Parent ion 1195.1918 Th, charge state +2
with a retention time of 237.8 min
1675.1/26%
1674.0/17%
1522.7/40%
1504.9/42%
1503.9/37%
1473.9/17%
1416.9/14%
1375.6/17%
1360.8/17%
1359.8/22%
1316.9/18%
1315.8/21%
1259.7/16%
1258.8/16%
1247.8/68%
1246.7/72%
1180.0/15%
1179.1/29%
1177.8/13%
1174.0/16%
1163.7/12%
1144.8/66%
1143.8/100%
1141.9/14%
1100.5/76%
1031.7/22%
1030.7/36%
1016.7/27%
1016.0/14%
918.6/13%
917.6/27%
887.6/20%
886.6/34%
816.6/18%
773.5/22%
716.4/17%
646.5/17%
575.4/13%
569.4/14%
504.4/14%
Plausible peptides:
* [TMT6plex]-EPLFGISTGN[Deamidated]IITGLAAGAK[TMT6plex] (0.99)
Modifications: a TMT 6/10/11-plex tag on the N-terminus, deamidation on N10 and a TMT 6/10/11-plex tag on K20
Error: +0.9 ppm
Explained intensity: 71%
Bonds covered: 14 of 19
Source protein: Carbamoyl-phosphate synthase [ammonia], mitochondrial (Cps1, P07756)
Location: 288-307
Taxon: Rattus norvegicus
Neutral mass: 2388.369 Da
Labelled peaks: 504.4 y(3) +GAK[TMT6plex] | 575.4 y(4) +A | 646.5 y(5) +A | 816.6 y(7) +GL | 917.6 y(8) +T | 1030.7 y(9) +I | 1143.8 y(10) +I | 1258.8 y(11) +N[Deamidated] | 1315.8 y(12) +G | 1416.9 y(13) +T | 1503.9 y(14) +S | 1674.0 y(16) +GI | 569.4 b(3) +[TMT6plex]-EPL | 716.4 b(4) +F | 773.5 b(5) +G | 886.6 b(6) +I | 1246.7 b(10) | 1359.8 b(11) +I | 887.6 b(6) isotope | 918.6 y(8) isotope | 1031.7 y(9) isotope | 1144.8 y(10) isotope | 1247.8 b(10) isotope | 1259.7 y(11) isotope | 1316.9 y(12) isotope | 1360.8 b(11) isotope | 1504.9 y(14) isotope

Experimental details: The sample comes from Rattus norvegicus. Conditions of this sample: strain: Han Wistar (RjHan:WI); time: 12 weeks on diet; diet: CDAA and CSAA animals mixed in one TMT plex. Protease for the digest: trypsin. Peptides were fragmented with CID and the spectra were recorded on Orbitrap Fusion Lumos. Fragment masses are of low resolution, good to about 0.5 m/z.